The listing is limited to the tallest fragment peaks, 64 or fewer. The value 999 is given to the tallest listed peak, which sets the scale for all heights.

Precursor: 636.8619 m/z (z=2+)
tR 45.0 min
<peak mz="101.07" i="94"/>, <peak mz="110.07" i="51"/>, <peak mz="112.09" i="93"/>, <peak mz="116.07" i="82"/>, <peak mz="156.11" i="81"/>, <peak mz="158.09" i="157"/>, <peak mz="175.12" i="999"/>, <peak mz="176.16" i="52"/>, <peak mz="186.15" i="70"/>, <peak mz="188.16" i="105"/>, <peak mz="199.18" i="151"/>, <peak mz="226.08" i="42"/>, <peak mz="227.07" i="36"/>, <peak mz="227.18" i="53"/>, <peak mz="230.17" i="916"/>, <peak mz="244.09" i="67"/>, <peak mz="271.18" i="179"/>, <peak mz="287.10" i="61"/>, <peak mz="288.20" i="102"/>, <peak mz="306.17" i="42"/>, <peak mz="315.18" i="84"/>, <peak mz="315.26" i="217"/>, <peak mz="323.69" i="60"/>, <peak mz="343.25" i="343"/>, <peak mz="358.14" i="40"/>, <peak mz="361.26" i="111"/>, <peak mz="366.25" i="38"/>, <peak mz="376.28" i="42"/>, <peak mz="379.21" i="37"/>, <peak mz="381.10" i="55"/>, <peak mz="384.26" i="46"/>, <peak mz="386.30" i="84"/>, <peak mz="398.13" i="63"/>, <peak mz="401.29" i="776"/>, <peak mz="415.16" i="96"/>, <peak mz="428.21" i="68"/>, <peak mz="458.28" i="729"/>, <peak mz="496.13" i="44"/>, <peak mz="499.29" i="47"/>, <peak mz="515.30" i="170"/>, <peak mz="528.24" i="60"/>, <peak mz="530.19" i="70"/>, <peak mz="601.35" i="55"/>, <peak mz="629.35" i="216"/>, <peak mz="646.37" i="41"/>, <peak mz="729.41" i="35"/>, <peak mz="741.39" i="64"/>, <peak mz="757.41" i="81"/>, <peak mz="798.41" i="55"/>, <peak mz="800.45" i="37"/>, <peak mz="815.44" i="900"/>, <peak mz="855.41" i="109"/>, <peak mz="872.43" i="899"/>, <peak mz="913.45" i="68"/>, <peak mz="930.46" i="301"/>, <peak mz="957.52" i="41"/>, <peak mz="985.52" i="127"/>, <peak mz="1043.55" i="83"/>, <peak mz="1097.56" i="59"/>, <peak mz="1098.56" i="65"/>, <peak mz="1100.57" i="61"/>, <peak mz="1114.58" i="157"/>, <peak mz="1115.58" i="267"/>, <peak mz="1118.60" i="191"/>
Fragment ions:
- 175.12: y1 +R
- 288.20: y2 +I
- 401.29: y3 +L
- 815.44: y7
- 930.46: y8 +D
- 343.25: b1 +[TMT6plex]-L
- 458.28: b2 +D
- 515.30: b3 +G
- 629.35: b4 +N
- 757.41: b5 +Q
- 872.43: b6 +D
- 985.52: b7 +L
- 158.09: y1-NH3
- 271.18: y2-NH3
- 384.26: y3-NH3
- 499.29: y4-NH3
- 741.39: y6-NH3
- 798.41: y7-NH3
- 855.41: b6-NH3
- 315.26: a1
- 601.35: a4
- 729.41: a5
- 957.52: a7
- 199.18: int(LI-CO)
- 227.18: int(LI)
- 244.09: int(QD)
- 287.10: int(DGN)
- 358.14: int(NQD)
- 415.16: int(DGNQ)
- 101.07: immonium Q
- 112.09: immonium R-NH3
- 230.17: tag ion
Candidate: [TMT6plex]-LDGNQDLIR
ID confidence: near certain
PTMs: a TMT 6/10/11-plex tag on the N-terminus; Formula: C51[13C]4H94N15[15N]O18; Theoretical neutral mass: 1271.7037 Da; Explained intensity: 77%; Cleavages seen: 8 of 8; Source protein: Isocitrate dehydrogenase [NADP], mitochondrial (Idh2, P54071); Protein positions: 385-393; Stretches of unproven order: none

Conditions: Material from Mus musculus was analysed. Recorded for this sample: material: skeletal muscle. The protease here was trypsin. The instrument was Q Exactive HF.